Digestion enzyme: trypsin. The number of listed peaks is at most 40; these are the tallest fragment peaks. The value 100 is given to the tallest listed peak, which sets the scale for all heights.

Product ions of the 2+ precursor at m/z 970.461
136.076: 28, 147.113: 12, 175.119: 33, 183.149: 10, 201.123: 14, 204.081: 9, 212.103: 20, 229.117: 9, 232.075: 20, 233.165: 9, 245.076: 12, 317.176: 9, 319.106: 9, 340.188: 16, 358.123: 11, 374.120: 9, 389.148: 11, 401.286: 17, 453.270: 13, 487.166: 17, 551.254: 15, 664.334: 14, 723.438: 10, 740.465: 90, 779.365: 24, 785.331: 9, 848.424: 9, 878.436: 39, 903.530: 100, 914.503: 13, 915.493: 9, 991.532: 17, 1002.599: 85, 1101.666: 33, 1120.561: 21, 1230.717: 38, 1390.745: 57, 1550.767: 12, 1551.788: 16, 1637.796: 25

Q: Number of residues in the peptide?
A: 16 residues in total.

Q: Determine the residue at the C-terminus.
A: Arginine, symbol R.

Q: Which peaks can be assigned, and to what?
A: 175.119 (y1) | 401.286 (y3) | 740.465 (y6) | 903.530 (y7) | 1002.599 (y8) | 1101.666 (y9) | 1230.717 (y10) | 1390.745 (y11) | 1550.767 (y12) | 1637.796 (y13) | 232.075 (b2) | 723.438 (y6-17) | 204.081 (a2) | 201.123 (internal EV-28) | 229.117 (internal EV) | 319.106 (internal C(cam)AS) | 340.188 (internal PLE) | 389.148 (internal C(cam)EV) | 453.270 (internal PLEL) | 136.076 (Imm-Y)

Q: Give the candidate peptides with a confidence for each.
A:
1) AC(cam)ASC(cam)C(cam)EVVYPLELIR - 99%